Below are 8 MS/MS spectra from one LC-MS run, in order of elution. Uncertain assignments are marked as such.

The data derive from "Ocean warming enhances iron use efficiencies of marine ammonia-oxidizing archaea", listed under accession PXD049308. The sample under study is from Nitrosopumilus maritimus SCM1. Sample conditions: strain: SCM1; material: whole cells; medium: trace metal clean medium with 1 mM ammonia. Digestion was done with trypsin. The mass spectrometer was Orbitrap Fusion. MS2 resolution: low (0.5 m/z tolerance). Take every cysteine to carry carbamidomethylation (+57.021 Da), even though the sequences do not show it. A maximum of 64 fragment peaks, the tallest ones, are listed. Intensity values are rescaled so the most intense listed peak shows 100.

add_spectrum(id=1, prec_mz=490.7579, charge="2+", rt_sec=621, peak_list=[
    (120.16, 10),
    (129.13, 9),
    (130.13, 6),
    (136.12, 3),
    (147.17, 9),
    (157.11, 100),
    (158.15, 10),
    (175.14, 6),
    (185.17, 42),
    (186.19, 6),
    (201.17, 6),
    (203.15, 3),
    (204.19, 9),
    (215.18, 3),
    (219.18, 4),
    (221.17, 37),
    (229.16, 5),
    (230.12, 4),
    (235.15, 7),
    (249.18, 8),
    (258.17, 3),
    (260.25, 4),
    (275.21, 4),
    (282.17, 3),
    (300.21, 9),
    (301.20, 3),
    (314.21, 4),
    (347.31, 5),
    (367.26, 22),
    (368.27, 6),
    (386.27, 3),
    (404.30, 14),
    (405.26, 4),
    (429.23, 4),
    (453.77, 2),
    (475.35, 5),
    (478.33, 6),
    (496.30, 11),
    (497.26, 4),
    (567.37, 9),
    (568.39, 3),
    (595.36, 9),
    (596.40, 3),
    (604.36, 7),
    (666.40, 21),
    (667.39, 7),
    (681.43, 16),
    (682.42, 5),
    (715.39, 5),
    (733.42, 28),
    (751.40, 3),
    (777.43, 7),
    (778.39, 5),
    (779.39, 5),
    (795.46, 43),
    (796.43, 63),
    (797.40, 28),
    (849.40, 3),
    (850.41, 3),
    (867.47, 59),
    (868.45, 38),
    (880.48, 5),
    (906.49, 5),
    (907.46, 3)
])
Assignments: 129.13 [y1-18], 136.12 [Y immonium], 147.17 [y1], 157.11 [a2], 185.17 [b2], 260.25 [y2], 282.17 [b3-18], 300.21 [b3], 347.31 [y3], 404.30 [y4], 405.26 [y4 iso1], 567.37 [y5], 568.39 [y5 iso1], 681.43 [y6], 682.42 [y6 iso1], 796.43 [y7], 797.40 [y7 iso1], 849.40 [y8-18], 867.47 [y8], 868.45 [y8 iso1]
Match: IADNYGSLK
Probability correct: 0.99
Theoretical neutral mass: 979.4975 Da; Protein match: Vitamin B12-dependent ribonucleotide reductase (Nmar_1627, A9A645); Location: 701-709; Species: Nitrosopumilus maritimus; Order not shown by the fragments: none

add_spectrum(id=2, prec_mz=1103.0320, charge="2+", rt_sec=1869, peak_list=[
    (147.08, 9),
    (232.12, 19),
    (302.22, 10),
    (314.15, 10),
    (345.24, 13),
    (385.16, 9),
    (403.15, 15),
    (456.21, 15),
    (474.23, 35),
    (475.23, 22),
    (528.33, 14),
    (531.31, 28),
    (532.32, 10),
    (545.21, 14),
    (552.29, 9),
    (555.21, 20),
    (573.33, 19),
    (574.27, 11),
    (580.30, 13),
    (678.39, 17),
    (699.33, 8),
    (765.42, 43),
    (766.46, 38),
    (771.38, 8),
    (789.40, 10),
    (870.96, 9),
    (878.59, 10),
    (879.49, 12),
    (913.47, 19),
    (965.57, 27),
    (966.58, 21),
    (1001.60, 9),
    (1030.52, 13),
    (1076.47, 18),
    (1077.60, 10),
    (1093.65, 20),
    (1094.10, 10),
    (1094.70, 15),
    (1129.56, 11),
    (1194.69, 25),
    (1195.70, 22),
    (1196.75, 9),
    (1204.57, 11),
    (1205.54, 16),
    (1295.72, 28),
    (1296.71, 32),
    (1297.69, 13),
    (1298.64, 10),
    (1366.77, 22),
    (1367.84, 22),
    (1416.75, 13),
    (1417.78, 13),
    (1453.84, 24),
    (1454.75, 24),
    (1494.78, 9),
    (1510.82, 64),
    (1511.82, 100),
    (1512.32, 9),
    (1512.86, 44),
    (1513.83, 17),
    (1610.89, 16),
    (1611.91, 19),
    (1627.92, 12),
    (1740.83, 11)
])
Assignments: 147.08 [y1], 314.15 [b3], 552.29 [a5], 580.30 [b5], 771.38 [y7-18], 789.40 [y7], 913.47 [b8], 1001.60 [y9], 1076.47 [b9], 1077.60 [b9 iso1], 1094.10 [prec-18^2], 1129.56 [y10], 1204.57 [b10], 1416.75 [b12], 1417.78 [b12 iso1]
Match: LAEEHGEFYKPDPLLTSMQ
Probability correct: 0.90
Theoretical neutral mass: 2204.0460 Da; Protein match: 3-hydroxybutyryl-CoA dehydrogenase (Nmar_1028, A9A3J2); Location: 361-379; Species: Nitrosopumilus maritimus; Order not shown by the fragments: L1-E3, E4-H5, G6-F8, P11-D12, P13-M18

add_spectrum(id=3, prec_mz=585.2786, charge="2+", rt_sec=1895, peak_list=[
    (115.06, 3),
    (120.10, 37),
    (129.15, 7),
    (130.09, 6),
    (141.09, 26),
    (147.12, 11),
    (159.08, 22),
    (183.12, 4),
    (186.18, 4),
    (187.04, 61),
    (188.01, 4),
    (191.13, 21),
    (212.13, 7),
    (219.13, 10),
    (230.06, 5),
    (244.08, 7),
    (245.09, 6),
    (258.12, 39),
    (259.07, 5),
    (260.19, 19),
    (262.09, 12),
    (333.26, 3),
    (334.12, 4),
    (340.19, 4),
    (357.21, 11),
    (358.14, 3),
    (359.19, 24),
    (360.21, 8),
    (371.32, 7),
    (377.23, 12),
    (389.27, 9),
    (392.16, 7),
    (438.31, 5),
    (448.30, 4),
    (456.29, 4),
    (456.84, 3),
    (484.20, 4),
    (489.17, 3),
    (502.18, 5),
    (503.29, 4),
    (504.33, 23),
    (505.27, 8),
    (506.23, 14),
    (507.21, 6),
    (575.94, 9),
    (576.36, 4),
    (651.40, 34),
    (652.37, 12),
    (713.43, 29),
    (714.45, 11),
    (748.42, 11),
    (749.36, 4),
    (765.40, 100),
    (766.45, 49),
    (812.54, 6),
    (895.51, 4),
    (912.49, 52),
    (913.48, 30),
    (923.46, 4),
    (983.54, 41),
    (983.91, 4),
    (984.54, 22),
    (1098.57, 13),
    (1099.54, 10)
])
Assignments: 120.10 [F immonium], 129.15 [y1-18], 147.12 [y1], 159.08 [a2], 187.04 [b2], 230.06 [a3], 258.12 [b3], 260.19 [y2], 371.32 [y3-18], 377.23 [a4], 389.27 [y3], 456.84 [y7^2], 502.18 [b5-17], 504.33 [y4], 505.27 [y4 iso1], 576.36 [prec-18^2], 651.40 [y5], 652.37 [y5 iso1], 748.42 [y6-17], 749.36 [y6-17 iso1], 765.40 [y6], 766.45 [y6 iso1], 895.51 [y7-17], 912.49 [y7], 913.48 [y7 iso1], 983.54 [y8], 1098.57 [y9], 1099.54 [y9 iso1]
Match: ADAFNFDELK
Probability correct: 0.99
Theoretical neutral mass: 1168.5401 Da; Protein match: NAD-dependent epimerase/dehydratase (Nmar_0977, A9A3E1); Location: 61-70; Species: Nitrosopumilus maritimus; Order not shown by the fragments: none

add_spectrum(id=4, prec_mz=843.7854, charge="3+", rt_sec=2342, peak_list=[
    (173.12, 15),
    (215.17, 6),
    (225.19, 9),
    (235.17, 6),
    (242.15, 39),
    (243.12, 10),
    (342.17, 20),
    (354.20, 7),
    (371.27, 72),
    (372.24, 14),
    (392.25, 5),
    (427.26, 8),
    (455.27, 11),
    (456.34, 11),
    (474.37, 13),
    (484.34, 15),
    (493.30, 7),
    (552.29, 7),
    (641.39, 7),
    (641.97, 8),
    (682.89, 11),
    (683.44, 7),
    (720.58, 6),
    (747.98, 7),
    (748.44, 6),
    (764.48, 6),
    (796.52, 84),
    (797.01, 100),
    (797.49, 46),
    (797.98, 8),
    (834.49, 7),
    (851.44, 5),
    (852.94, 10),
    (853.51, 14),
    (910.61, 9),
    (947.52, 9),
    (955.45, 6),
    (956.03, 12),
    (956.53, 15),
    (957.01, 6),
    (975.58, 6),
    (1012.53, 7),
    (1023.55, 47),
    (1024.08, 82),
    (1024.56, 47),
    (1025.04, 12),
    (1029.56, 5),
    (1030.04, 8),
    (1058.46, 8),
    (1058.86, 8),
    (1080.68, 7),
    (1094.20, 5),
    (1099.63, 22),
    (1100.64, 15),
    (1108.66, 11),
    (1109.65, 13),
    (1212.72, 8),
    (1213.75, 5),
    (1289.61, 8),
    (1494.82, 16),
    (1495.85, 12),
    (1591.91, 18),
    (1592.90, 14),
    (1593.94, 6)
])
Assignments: 225.19 [b2-17], 242.15 [b2], 354.20 [b3-17], 371.27 [b3], 372.24 [b3 iso1], 456.34 [y4-18 or a4], 474.37 [y4], 484.34 [b4], 682.89 [y18^3], 720.58 [y19^3], 747.98 [y13^2], 764.48 [b14^2], 796.52 [y14^2], 852.94 [y15^2], 910.61 [y16^2], 1023.55 [y18^2], 1099.63 [y9], 1100.64 [y9 iso1], 1212.72 [y10], 1213.75 [y10 iso1], 1494.82 [y13], 1495.85 [y13 iso1], 1591.91 [y14], 1592.90 [y14 iso1]
Match: LQELPEDLPPGQLPHYIDVTVR
Probability correct: 0.90
Theoretical neutral mass: 2528.3275 Da; Protein match: DNA helicase (Nmar_0242, A9A310); Location: 197-218; Species: Nitrosopumilus maritimus; Order not shown by the fragments: L1-Q2, P5-E6, P10-Q12, H15-D18, V19-R22

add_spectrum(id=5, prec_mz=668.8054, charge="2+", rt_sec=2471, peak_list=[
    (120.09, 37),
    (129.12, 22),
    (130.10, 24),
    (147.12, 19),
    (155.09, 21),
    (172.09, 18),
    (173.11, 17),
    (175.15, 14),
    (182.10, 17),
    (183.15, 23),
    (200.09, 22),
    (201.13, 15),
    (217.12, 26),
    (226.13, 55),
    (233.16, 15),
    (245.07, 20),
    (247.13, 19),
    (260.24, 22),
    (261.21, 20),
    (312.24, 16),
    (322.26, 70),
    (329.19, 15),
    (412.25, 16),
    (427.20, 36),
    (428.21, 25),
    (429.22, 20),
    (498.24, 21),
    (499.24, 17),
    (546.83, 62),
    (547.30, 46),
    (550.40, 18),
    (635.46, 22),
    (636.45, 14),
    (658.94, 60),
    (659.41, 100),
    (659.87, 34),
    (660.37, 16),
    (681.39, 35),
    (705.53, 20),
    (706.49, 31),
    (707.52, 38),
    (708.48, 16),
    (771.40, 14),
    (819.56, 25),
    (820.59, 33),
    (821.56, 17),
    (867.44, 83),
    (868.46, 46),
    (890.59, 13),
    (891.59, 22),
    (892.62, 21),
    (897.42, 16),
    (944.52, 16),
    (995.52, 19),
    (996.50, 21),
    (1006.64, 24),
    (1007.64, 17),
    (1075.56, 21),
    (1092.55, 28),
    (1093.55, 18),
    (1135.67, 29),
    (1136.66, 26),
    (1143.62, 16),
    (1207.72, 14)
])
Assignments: 120.09 [F immonium], 175.15 [y1], 217.12 [a2], 245.07 [b2], 322.26 [y2], 498.24 [y7^2], 546.83 [y8^2], 550.40 [y4], 659.41 [prec-18^2], 681.39 [y5], 867.44 [y6], 868.46 [y6 iso1], 995.52 [y7], 1075.56 [y8-17], 1092.55 [y8], 1093.55 [y8 iso1]
Match: DEPQWMLDFR
Probability correct: 0.99
Theoretical neutral mass: 1335.5918 Da; Protein match: FeS assembly protein SufB (Nmar_0495, A9A1A5); Location: 43-52; Species: Nitrosopumilus maritimus; Order not shown by the fragments: D1-E2, L7-D8

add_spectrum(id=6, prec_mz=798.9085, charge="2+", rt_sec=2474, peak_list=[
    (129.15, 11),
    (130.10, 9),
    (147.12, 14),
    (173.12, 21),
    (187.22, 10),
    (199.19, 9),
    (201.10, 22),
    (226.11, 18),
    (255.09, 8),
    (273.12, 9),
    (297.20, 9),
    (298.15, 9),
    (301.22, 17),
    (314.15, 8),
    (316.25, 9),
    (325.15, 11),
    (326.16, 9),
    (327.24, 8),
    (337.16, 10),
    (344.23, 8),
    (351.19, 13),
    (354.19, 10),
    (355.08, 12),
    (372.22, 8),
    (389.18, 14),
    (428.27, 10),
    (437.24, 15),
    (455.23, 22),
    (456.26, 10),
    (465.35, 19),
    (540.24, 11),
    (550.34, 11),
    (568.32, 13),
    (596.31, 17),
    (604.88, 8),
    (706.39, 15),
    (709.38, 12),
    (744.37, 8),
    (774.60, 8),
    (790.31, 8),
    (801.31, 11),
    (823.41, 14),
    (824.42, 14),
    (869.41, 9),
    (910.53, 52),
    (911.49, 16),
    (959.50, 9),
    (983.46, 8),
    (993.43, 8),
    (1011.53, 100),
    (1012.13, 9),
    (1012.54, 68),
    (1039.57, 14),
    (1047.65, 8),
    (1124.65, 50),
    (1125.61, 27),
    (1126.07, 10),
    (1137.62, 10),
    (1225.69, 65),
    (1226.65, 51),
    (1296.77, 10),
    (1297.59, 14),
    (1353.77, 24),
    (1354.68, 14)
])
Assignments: 129.15 [y1-18], 147.12 [y1], 226.11 [b3-18], 273.12 [a4], 301.22 [b4], 344.23 [a5], 351.19 [y3], 354.19 [b5-18], 372.22 [b5], 455.23 [b6-18], 465.35 [y4], 568.32 [b7-18], 596.31 [y5], 709.38 [y6], 774.60 [b9], 823.41 [y7], 910.53 [y8], 911.49 [y8 iso1], 983.46 [b11-18], 993.43 [y9-18], 1011.53 [y9], 1124.65 [y10], 1125.61 [y10 iso1], 1225.69 [y11], 1226.65 [y11 iso1], 1296.77 [y12], 1353.77 [y13], 1354.68 [y13 iso1]
Match: GSVGATITSNIMNGFK
Probability correct: 0.99
Theoretical neutral mass: 1595.7977 Da; Protein match: 4-hydroxybutyrate--CoA ligase [ADP-forming] (Nmar_0206, A9A1Y1); Location: 22-37; Species: Nitrosopumilus maritimus; Order not shown by the fragments: G1-V3, G14-F15

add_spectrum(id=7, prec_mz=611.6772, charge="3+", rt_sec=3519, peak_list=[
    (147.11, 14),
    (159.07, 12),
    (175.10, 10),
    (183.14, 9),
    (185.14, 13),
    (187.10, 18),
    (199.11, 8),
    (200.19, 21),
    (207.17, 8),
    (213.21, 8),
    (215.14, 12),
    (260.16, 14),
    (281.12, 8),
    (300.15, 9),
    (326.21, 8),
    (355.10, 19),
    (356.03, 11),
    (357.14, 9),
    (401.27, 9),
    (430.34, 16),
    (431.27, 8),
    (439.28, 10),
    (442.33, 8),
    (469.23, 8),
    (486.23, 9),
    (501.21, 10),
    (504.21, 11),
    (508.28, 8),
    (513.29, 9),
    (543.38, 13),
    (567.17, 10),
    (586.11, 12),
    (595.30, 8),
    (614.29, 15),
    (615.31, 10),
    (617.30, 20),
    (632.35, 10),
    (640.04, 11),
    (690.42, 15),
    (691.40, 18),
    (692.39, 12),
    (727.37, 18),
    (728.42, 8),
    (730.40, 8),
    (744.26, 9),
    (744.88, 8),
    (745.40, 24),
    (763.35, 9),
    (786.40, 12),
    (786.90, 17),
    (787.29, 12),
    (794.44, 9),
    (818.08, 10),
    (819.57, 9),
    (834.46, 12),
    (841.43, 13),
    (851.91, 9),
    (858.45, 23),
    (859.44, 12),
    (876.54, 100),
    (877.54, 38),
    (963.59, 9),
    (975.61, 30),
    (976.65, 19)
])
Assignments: 147.11 [y1], 200.19 [a2], 260.16 [y2], 430.34 [y4], 543.38 [y5], 614.29 [b6-17], 690.42 [y6], 727.37 [b7-18], 745.40 [b7], 819.57 [y7], 858.45 [b8], 859.44 [b8 iso1], 876.54 [y8], 877.54 [y8 iso1], 975.61 [y9], 976.65 [y9 iso1]
Match: NIQSTSNIVGEFLGIIK
Probability correct: 0.99
Theoretical neutral mass: 1832.0044 Da; Protein match: Sugar nucleotidyltransferase-like protein (Nmar_0157, A9A1T4); Location: 156-172; Species: Nitrosopumilus maritimus; Order not shown by the fragments: N1-N7, G14-I15

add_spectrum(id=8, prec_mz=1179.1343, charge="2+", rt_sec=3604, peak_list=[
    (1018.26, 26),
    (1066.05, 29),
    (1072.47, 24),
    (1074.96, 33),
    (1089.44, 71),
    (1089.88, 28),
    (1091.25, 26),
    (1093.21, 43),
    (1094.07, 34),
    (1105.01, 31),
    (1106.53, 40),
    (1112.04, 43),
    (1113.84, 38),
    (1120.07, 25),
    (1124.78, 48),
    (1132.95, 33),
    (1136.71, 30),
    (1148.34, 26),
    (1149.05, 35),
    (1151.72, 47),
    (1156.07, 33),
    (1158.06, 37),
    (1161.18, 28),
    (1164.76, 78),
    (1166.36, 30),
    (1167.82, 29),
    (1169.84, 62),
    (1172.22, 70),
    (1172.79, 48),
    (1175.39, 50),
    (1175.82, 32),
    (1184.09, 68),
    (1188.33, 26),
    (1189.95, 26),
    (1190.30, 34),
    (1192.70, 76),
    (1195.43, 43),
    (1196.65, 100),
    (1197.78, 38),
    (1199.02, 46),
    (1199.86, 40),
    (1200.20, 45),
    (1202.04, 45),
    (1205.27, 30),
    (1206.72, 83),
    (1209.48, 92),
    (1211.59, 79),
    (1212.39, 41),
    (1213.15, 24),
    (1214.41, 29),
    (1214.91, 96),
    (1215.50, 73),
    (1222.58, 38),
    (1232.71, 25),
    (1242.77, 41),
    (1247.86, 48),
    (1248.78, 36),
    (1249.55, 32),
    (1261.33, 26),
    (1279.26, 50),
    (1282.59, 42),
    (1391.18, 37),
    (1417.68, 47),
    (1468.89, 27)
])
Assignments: 1468.89 [y14]
Match: ACMGALLTAGTAVLEPTLAIEVR
Probability correct: 0.60